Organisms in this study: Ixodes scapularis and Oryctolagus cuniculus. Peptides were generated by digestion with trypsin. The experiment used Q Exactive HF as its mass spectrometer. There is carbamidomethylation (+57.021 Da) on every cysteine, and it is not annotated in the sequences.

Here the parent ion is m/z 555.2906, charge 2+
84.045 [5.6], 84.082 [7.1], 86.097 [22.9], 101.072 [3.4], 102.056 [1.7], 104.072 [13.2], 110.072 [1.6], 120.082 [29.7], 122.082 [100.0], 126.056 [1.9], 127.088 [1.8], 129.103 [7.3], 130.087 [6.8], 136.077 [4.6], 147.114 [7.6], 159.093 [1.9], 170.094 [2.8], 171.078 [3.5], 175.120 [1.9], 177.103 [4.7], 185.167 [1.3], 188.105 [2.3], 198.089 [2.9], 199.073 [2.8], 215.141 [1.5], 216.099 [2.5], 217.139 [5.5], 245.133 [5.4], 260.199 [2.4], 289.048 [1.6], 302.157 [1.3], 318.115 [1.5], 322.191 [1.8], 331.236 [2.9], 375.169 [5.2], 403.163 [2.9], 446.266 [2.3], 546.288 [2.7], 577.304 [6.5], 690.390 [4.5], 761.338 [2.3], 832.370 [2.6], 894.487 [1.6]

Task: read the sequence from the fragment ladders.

Precursor m/z 555.2906 at 2+ works out to 1108.567 Da neutral mass.

y-ion ladder, read starting at the C-terminus, from H2O plus a proton (19.018):
y1 147.114: +128.096 = K
y2 260.199: +113.085 = L/I
y3 331.236: +71.037 = A
y4 446.266: +115.030 = D
y5 577.304: +131.038 = M
y6 690.390: +113.086 = L/I
y8 894.487: +204.097 = possibly F + G
Beyond the last y ion, up to the whole peptide (MH+): 215.09 = possibly N + T, or Q + S

Together the steps give <215.09><204.097>LMDALK, with each open stretch written as its mass. Mass does not tell L from I, so L stands for either.

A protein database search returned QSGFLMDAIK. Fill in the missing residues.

- QS: calculated 215.091, observed 215.09
- GF: calculated 204.090, observed 204.097
The whole peptide comes to 1108.559 Da, against 1108.567 measured.

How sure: confident, 99%
Fragment ions: 147.114 y(1), 260.199 y(2), 331.236 y(3), 446.266 y(4), 577.304 y(5), 690.390 y(6), 894.487 y(8), 216.099 b(2), 129.103 y(1)-H2O, 130.087 y(1)-NH3, 198.089 b(2)-H2O, 199.073 b(2)-NH3, 403.163 b(4)-NH3, 761.338 b(7)-H2O, 832.370 b(8)-H2O, 101.072 a(1), 188.105 a(2), 546.288 parent-H2O(2+), 318.115 internal-MDA, 84.045 imm Q-NH3, 84.082 imm K-NH3, 86.097 imm L/I, 120.082 imm F